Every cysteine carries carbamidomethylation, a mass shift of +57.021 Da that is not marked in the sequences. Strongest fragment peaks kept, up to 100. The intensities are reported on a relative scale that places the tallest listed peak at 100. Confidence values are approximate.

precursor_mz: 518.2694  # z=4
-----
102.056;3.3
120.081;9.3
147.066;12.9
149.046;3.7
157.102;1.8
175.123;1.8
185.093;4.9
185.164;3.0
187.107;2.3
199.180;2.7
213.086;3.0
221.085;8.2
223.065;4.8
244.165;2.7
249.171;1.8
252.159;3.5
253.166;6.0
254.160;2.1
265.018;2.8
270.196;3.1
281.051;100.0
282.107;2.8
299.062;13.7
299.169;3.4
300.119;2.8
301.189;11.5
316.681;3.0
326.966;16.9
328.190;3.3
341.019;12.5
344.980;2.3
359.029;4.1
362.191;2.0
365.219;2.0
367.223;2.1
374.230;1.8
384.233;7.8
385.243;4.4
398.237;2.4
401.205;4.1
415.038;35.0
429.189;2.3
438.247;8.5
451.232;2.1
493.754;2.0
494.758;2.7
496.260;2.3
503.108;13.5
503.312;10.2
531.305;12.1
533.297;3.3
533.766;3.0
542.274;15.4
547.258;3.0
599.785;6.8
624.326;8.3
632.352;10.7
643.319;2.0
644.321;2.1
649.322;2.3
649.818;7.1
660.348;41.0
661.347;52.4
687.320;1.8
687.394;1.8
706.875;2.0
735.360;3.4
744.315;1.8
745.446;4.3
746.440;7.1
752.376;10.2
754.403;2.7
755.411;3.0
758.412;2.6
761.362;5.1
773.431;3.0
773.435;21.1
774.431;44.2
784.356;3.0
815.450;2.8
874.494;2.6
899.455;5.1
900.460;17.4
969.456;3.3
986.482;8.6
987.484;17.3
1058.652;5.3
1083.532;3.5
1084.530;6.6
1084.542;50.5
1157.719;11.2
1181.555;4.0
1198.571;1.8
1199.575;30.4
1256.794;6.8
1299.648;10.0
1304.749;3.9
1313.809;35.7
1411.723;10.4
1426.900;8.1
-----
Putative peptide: LRNFELVDPSFQWHGPK
Probability: 99%
Not ruled out: none found
Molecular formula: C97H140N26O25
Precursor error: +0.1 ppm
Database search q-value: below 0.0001
Protein match: Zona pellucida-binding protein 1 (ZPBP, Q29108)
Position in protein: 90-106
Neutral mass: 2069.048 Da
Residues the ladder does not order: L1-R2, P16-K17
Explained peaks: {"660.348": "b5", "542.274": "y9^2+", "531.305": "b4", "301.189": "y3", "632.352": "a5", "503.312": "a4", "752.376": "y6", "120.081": "immonium F", "986.482": "y8", "438.247": "y4", "624.326": "y5", "384.233": "b3", "599.785": "y10^2+", "253.166": "b2-NH3", "899.455": "y7", "1181.555": "y10-NH3", "1083.532": "y9", "735.360": "y6-NH3", "328.190": "int(LVD)", "969.456": "y8-NH3", "102.056": "immonium E", "270.196": "b2", "773.431": "b6", "533.766": "y9-NH3^2+", "755.411": "b6-H2O", "282.107": "int(DPS-H2O)", "300.119": "int(DPS)", "244.165": "y2", "649.322": "y11^2+", "493.754": "y8^2+", "643.319": "b5-NH3", "1198.571": "y10"}

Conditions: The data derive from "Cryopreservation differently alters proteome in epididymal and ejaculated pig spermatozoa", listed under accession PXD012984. Sample: Sus scrofa domesticus. Sample conditions: material: spermatozoa. Protease: trypsin. Analysis was carried out on TripleTOF 5600.